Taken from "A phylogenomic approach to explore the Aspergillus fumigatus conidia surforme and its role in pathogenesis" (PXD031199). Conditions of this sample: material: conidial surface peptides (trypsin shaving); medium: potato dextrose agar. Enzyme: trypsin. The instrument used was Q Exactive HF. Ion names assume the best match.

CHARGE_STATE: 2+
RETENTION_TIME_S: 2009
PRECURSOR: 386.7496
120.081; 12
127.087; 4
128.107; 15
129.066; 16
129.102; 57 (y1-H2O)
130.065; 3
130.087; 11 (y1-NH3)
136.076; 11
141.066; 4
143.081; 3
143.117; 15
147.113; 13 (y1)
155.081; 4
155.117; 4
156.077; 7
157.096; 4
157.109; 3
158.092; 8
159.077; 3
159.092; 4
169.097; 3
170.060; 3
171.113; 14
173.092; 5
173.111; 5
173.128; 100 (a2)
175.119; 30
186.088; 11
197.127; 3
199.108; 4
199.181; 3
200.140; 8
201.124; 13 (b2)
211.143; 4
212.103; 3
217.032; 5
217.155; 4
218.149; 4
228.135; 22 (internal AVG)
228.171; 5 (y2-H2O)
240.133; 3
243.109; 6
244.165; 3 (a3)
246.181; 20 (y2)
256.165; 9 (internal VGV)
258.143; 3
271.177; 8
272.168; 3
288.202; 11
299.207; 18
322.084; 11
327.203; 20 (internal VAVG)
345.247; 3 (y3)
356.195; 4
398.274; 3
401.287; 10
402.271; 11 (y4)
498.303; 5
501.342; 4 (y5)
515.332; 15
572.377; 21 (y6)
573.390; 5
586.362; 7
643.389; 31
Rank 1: TVAVGVVK (99%)
Elemental formula: C35H65N9O10; Explained intensity: 46%; Bonds covered: 6 of 7; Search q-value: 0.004; Neutral mass: 771.485 Da